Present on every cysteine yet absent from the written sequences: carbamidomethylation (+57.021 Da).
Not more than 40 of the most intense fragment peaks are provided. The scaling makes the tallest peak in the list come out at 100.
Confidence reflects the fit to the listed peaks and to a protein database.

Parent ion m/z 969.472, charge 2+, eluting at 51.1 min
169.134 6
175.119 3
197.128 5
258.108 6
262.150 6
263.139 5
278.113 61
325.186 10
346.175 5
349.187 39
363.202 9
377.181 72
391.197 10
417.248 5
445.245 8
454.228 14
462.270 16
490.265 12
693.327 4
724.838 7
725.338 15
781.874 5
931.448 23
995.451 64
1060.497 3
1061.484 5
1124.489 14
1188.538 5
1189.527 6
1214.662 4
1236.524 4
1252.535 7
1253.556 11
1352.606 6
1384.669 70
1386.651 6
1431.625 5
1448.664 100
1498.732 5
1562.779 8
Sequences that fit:
- GGYVIPVQEPGM[Oxidation]TTTESR (confidence 99%)
Modified residues: oxidation on M12 | Formula: C82H132N22O30S | Theoretical neutral mass: 1936.9200 Da | Share of listed intensity explained: 83% | Cleavages seen: 9 of 17 | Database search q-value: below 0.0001 | Protein match: alpha-glucosidase (SMACR_05780, A0A8S8ZEP9) | Species: Sordaria macrospora | Observed mass: 1936.929 Da
Peak annotations:
y13: 1448.664
b4: 377.181
y13-CH4SO: 1384.669
y9: 995.451
b3: 278.113
a4: 349.187
y9-CH4SO: 931.448
a5: 462.270
internal PVQE: 454.228
y10: 1124.489
b5: 490.265
internal PVQ: 325.186
y3: 391.197
y13 2+: 724.838
y11: 1252.535
internal PV-CO: 169.134
y2: 262.150
internal QE: 258.108
internal PV: 197.128
internal YV: 263.139
y13-NH3: 1431.625
y1: 175.119

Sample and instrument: The sample analysed here came from Sordaria macrospora. The protease here was trypsin.